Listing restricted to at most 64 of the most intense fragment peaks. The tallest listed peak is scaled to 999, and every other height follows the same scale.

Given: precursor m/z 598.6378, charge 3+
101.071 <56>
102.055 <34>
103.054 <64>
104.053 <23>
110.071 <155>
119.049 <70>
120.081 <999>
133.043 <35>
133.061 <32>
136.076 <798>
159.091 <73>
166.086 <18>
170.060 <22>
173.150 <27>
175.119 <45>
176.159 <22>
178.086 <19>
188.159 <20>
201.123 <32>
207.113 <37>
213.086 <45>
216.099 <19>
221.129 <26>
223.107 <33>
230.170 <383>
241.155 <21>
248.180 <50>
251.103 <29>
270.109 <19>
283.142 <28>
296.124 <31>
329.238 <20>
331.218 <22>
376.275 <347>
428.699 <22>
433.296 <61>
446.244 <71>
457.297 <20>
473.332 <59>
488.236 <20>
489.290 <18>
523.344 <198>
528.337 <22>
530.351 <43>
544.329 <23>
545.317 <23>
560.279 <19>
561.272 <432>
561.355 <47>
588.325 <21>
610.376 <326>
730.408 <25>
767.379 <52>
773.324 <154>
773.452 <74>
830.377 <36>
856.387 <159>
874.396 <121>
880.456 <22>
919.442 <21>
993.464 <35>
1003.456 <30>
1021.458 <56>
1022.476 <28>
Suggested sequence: [TMT6plex]-TDDPDTFYSFK[TMT6plex]
Assignment confidence: high, 99%
Chemical formula: C77[13C]8H122N14[15N]2O26
Cleavages seen: 8 of 10
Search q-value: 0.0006
Peak assignments: 120.08: imm F, 136.08: imm Y, 213.09: internal DP, 223.11: internal YS-CO, 230.17: tag ion, 251.10: internal YS, 331.22: b1, 376.28: y1, 446.24: b2, 523.34: y2, 560.28: y7-NH3++, 561.27: b3, 610.38: y3, 856.39: b6-H2O, 874.40: b6, 1003.46: b7-H2O, 1021.46: b7

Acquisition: Taxon: Canis lupus familiaris. CSF proteins (35 µg) reduced, alkylated, acetone-precipitated, trypsin-digested, TMT sixplex labelled with pooled internal standard; nanoLC on 50 cm PepMap C18, 120 min gradient, Q Exactive Plus positive mode DDA Top8 with HCD. Recorded for this sample: material: cerebrospinal fluid. Proteins were subjected to digestion with trypsin. The mass spectrometer was Q Exactive Plus.